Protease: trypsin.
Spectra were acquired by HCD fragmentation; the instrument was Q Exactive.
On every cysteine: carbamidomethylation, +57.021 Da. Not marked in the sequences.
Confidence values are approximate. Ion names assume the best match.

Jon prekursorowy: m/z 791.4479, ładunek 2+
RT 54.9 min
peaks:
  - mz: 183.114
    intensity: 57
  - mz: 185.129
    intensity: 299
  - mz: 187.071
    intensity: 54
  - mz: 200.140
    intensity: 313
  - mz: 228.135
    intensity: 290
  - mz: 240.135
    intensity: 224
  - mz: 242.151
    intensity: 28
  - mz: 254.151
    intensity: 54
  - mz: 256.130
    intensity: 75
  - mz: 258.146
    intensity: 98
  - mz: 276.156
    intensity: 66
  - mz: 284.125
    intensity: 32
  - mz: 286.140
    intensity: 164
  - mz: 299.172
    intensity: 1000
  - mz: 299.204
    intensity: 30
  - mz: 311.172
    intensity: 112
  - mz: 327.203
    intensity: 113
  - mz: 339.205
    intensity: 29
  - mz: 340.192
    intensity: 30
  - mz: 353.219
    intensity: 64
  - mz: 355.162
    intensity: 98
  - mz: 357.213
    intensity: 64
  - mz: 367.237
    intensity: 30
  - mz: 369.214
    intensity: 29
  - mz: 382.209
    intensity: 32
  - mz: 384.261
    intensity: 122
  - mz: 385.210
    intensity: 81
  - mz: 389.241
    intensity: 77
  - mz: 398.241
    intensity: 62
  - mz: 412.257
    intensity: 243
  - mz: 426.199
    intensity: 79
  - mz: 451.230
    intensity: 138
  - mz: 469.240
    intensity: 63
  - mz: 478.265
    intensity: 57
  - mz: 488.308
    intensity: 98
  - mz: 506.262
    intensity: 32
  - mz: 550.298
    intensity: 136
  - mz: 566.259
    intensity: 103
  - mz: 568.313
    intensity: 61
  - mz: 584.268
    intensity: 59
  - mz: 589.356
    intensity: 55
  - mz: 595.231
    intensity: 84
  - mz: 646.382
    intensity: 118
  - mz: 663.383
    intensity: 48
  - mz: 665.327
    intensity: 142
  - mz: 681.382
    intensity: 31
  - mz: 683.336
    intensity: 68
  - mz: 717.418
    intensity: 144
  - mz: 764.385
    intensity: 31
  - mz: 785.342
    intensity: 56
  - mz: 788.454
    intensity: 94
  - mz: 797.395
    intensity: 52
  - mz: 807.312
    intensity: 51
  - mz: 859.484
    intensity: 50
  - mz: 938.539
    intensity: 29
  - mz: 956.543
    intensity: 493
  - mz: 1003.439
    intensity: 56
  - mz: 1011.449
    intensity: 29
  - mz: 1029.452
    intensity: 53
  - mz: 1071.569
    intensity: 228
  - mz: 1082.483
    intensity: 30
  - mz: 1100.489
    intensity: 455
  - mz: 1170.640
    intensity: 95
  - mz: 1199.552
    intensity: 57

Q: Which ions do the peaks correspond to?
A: 276.156 y2, 389.241 y3, 488.308 y4, 589.356 y5, 646.382 y6, 717.418 y7, 788.454 y8, 859.484 y9, 956.543 y10, 1071.569 y11, 1170.640 y12, 185.129 b2, 299.172 b3, 412.257 b4, 258.146 y2-H2O, 938.539 y10-H2O, 384.261 a4, 200.140 internal IN-CO, 228.135 internal IN, 240.135 internal PAA, 284.125 internal DPA, 311.172 internal PAAA, 327.203 internal NLV, 355.162 internal DPAA, 469.240 internal PAAAGT

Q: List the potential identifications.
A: AINLVDPAAAGTVIEK
Reliability: 0.99